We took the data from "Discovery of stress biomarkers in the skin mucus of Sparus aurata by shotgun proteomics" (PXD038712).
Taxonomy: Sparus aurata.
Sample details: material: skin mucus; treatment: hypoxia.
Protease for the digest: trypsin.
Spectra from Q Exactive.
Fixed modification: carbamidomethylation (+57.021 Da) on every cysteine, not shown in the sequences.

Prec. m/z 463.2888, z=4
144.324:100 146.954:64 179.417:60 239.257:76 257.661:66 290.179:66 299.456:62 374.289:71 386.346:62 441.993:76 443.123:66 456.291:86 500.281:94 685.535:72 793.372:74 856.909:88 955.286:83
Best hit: ELVTVQLRPRLERLK
Conf.: uncertain
Alternative assignments: none
Identified fragments: 456.29 [y7^2]